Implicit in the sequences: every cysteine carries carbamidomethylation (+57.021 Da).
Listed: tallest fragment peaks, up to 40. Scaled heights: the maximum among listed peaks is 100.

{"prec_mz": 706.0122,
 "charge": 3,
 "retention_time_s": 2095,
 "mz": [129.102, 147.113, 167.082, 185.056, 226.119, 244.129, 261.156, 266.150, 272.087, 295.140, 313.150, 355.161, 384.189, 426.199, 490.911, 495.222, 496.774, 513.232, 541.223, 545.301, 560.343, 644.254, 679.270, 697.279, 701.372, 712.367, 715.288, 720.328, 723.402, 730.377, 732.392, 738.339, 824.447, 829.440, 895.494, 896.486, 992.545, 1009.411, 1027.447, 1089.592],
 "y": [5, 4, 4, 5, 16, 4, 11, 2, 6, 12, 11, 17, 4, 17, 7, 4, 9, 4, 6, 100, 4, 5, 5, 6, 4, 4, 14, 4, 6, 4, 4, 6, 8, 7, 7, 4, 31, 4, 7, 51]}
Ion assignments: {"129.102": "y1-H2O", "147.113": "y1", "185.056": "b2-H2O", "226.119": "internal-PQ", "244.129": "y2-NH3", "261.156": "y2", "266.150": "internal-PPA", "272.087": "b3-H2O", "295.140": "internal-SPQ-H2O", "313.150": "internal-SPQ", "355.161": "internal-PQE", "384.189": "internal-APSQ", "426.199": "internal-PQEA", "496.774": "y9++", "545.301": "y10++", "560.343": "y5", "644.254": "b6", "697.279": "b7-H2O", "701.372": "y13++", "715.288": "b7", "723.402": "y6", "824.447": "y7", "895.494": "y8", "992.545": "y9", "1009.411": "b10-H2O", "1027.447": "b10", "1089.592": "y10"}
Matches: {"DSSPQEAPSQPPATYSLVNK": "very high, 99%"}
Modified residues: none
Elemental formula: C91H142N24O34
Theoretical neutral mass: 2115.0120 Da
Precursor mass error: +1.3 ppm
Bond coverage: 10 of 19
Protein: SLP adapter and CSK-interacting membrane protein (SCIMP, Q6UWF3)
Protein positions: 93-112

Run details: The origin of the sample is Homo sapiens. Fragmented using HCD.